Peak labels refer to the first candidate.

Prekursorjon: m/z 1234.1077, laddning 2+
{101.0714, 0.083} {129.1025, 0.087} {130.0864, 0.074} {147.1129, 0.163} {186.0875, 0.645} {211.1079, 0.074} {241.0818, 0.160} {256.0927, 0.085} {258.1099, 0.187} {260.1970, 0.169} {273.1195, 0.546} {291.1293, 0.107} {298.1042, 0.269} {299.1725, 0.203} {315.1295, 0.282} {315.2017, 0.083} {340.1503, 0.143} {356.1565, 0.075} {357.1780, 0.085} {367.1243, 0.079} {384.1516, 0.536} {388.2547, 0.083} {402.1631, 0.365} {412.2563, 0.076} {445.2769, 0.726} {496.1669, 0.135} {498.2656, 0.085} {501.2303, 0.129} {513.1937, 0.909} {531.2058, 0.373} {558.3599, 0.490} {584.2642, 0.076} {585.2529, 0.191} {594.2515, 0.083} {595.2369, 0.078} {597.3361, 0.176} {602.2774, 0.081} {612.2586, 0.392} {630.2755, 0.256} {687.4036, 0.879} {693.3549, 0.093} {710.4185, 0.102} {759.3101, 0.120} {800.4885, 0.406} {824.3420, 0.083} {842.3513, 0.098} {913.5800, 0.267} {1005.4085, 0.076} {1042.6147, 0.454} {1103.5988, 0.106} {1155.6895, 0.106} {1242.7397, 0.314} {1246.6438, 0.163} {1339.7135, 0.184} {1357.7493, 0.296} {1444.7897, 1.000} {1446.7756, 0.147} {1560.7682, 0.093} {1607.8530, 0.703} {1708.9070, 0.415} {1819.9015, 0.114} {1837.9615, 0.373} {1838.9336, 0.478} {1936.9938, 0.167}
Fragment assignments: {"147.1129": "y1 +K", "260.1970": "y2 +I", "388.2547": "y3 +Q", "445.2769": "y4 +G", "558.3599": "y5 +L", "687.4036": "y6 +E", "800.4885": "y7 +I", "913.5800": "y8 +L", "1042.6147": "y9 +E", "1155.6895": "y10 +I", "1242.7397": "y11 +S", "1357.7493": "y12 +D", "1444.7897": "y13 +S", "1607.8530": "y14 +Y", "1708.9070": "y15 +T", "1837.9615": "y16 +E", "1936.9938": "y17 +V", "402.1631": "b4", "531.2058": "b5 +E", "630.2755": "b6 +V", "759.3101": "b7 +E", "129.1025": "y1-H2O", "130.0864": "y1-NH3", "256.0927": "b3-H2O", "384.1516": "b4-H2O", "513.1937": "b5-H2O", "612.2586": "b6-H2O", "842.3513": "b8-H2O", "1005.4085": "b9-H2O", "602.2774": "a6", "186.0875": "int. GQ", "258.1099": "int. QE", "273.1195": "int. SGQ", "299.1725": "int. LGQ", "315.1295": "int. GQE", "357.1780": "int. QEV", "412.2563": "int. LGQI", "101.0714": "Imm-Q"}
Interpretation: ESGQEVETYSDSIELIELGQIK
Chance of being right: 0.99
Formula: C106H171N25O42; Bond coverage: 18 of 21; Precursor neutral mass: 2466.201 Da; Stretches of unproven order: E1-Q4

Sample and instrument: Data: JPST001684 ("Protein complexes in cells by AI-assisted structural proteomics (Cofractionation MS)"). The sample comes from Bacillus subtilis subsp. subtilis str. 168. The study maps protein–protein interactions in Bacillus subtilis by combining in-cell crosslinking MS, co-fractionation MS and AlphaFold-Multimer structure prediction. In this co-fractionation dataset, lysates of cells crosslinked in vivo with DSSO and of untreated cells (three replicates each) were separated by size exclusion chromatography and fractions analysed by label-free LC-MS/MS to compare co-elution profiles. Conditions of this sample: strain: 168. Enzymatic digestion was performed using trypsin. The peptides were measured on Q Exactive.